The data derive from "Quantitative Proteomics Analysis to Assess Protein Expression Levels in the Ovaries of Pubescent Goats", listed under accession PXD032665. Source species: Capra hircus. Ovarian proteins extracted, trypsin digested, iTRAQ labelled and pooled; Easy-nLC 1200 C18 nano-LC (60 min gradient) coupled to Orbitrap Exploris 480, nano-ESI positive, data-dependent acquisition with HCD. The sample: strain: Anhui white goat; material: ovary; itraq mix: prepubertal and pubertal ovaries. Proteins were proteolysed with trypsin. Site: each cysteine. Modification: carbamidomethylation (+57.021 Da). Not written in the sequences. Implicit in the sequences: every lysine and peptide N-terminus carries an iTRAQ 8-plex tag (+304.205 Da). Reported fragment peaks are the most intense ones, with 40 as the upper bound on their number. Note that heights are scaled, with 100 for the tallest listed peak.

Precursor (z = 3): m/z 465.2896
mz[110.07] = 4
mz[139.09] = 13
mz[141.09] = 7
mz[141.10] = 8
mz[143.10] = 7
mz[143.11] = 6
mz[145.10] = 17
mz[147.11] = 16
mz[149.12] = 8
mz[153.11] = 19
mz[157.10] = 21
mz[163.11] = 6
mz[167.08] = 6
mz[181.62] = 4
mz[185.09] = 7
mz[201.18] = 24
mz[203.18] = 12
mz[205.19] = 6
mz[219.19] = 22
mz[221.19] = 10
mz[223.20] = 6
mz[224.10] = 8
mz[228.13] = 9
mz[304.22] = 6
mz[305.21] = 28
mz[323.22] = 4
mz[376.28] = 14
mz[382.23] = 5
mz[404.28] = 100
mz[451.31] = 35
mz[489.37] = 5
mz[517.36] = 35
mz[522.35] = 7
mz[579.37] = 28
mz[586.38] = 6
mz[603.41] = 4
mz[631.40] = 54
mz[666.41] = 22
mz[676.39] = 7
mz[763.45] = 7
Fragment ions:
internal-PS-CO	157.10
internal-PS-H2O	167.08
internal-PS	185.09
internal-LN	228.13
intact tag	305.21
a1	376.28
y5(2+)	382.23
b1	404.28
y1	451.31
a2	489.37
b2	517.36
y2	522.35
y3	579.37
a3	603.41
b3	631.40
y4	666.41
y5	763.45
ID: VLNPSGAK
Estimated confidence: 99%
Theoretical neutral mass: 1392.8550 Da
Precursor error: -5.8 ppm
Cleavages seen: 7 of 7
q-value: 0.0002
Neutral mass: 1392.847 Da